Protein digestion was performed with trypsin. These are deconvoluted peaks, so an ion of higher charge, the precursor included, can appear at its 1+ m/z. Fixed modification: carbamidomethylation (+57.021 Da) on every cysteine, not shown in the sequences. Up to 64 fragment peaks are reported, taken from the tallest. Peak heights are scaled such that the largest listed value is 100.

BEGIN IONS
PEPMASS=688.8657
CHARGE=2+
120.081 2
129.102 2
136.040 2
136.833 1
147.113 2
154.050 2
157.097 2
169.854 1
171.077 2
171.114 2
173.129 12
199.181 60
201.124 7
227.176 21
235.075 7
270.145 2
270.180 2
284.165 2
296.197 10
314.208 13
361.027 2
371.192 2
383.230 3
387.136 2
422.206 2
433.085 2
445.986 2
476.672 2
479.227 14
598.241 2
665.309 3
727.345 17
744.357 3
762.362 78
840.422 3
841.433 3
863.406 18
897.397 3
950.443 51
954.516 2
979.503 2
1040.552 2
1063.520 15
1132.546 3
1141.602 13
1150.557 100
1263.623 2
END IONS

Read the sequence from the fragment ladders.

Precursor record: m/z 688.8657 | charge 2+ | neutral mass 1375.717 Da.

y ladder (C-terminus first), start = water + proton (19.018):
y1 147.113: +128.095 = K
y 422.206: +275.093 = possibly M(+15.99) + Q
y 479.227: +57.021 = G
y 665.309: +186.082 = W
y 762.362: +97.053 = P
y 863.406: +101.044 = T
y 950.443: +87.037 = S
y 1063.520: +113.077 = L/I
y 1150.557: +87.037 = S
y 1263.623: +113.066 = L/I
Subtracting the last y ion from MH+: 113.10 = L/I

We read the b series from the N-terminus, starting from a proton (1.007):
b2 227.176: +226.169 = a mass that would fit L/I + L/I
b3 314.208: +87.032 = S

Putting the steps together: LLSLSTPWG{275.093}K. This is not a full sequence. Any L could be I.

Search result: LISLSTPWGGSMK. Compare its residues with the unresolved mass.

GSM accounts for the 275.093 gap (calc. 275.094).
The peptide's calculated mass is 1375.717 Da.

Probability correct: 99%
Matched peaks: 129.102 -> y1-H2O+, 147.113 -> y1+, 173.129 -> internal-IS-CO, 199.181 -> a2+, 201.124 -> internal-IS, 227.176 -> b2+, 296.197 -> b3-H2O+, 314.208 -> b3+, 422.206 -> y4+, 479.227 -> y5+, 665.309 -> y6+, 744.357 -> y7-H2O+, 762.362 -> y7+, 863.406 -> y8+, 950.443 -> y9+, 1063.520 -> y10+, 1132.546 -> y11-H2O+, 1150.557 -> y11+, 1263.623 -> y12+